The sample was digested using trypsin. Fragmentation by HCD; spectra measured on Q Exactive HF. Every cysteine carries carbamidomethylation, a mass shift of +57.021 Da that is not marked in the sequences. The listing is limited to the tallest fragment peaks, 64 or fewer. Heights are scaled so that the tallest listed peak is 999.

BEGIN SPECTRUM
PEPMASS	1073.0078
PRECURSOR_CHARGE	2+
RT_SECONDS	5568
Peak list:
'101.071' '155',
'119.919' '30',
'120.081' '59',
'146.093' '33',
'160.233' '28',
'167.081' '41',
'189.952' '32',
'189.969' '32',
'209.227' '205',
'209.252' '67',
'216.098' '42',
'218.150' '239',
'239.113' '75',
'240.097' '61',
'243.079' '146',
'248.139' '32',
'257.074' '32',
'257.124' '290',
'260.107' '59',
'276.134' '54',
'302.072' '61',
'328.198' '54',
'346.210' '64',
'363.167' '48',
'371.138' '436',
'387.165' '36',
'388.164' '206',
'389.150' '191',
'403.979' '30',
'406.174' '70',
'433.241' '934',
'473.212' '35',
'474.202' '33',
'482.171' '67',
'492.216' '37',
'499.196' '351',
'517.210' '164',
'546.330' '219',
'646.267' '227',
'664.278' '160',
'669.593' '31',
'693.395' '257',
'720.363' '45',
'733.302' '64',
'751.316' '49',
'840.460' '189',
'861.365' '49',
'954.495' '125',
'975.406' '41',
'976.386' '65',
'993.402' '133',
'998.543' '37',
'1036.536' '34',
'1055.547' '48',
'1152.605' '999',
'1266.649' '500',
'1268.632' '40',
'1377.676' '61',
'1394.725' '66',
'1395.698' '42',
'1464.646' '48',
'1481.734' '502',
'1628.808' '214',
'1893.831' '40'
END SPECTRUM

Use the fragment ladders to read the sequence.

Precursor: m/z 1073.0078; charge: 2+; neutral mass: 2144.001 Da.

Series: y; read from: C-terminus; start: water plus a proton (19.018):
y2 218.150: +199.132 = a gap consistent with A + K
y3 346.210: +128.060 = Q
y4 433.241: +87.031 = S
y5 546.330: +113.089 = L/I
y6 693.395: +147.065 = F
y7 840.460: +147.065 = F
y8 954.495: +114.035 = N
y9 1055.547: +101.052 = T
y10 1152.605: +97.058 = P
y11 1266.649: +114.044 = N
y12 1394.725: +128.076 = Q
y14 1628.808: +234.083 = a gap consistent with A + Y, or F + S, or M(+15.99) + S
From the last y ion to the intact peptide (MH+): 516.20 = residues left unassigned

b series, read from the N-terminus, starting from a proton (1.007):
b 389.150: +388.143 = residues left unassigned
b 517.210: +128.060 = Q
b 664.278: +147.068 = F
b 751.316: +87.038 = S
b 993.402: +242.086 = a gap consistent with N + Q

So far the sequence reads <gap 388.143>QFSQNPTNFFLSQ<gap 199.132>, with masses in place of the unread parts. L stands for leucine or isoleucine, which have the same mass.

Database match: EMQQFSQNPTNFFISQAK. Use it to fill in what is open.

388.143 = EMQ (calculated 388.142)
199.132 = AK (calculated 199.132)
Calculated mass 2144.000 Da; observed 2144.001 Da.

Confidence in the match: very strong, 99%
Peak assignments:
* 218.150 = y2
* 346.210 = y3
* 433.241 = y4
* 546.330 = y5
* 693.395 = y6
* 840.460 = y7
* 954.495 = y8
* 1055.547 = y9
* 1152.605 = y10
* 1266.649 = y11
* 1394.725 = y12
* 1481.734 = y13
* 1628.808 = y14
* 389.150 = b3
* 517.210 = b4
* 664.278 = b5
* 751.316 = b6
* 993.402 = b8
* 328.198 = y3-H2O
* 1377.676 = y12-NH3
* 243.079 = b2-H2O
* 371.138 = b3-H2O
* 499.196 = b4-H2O
* 646.267 = b5-H2O
* 733.302 = b6-H2O
* 861.365 = b7-H2O
* 975.406 = b8-H2O
* 976.386 = b8-NH3
* 216.098 = internal SQ
* 248.139 = internal QF-CO
* 257.124 = internal QQ
* 260.107 = internal MQ
* 276.134 = internal QF
* 363.167 = internal QFS
* 388.164 = internal MQQ
* 101.071 = immonium Q
* 120.081 = immonium F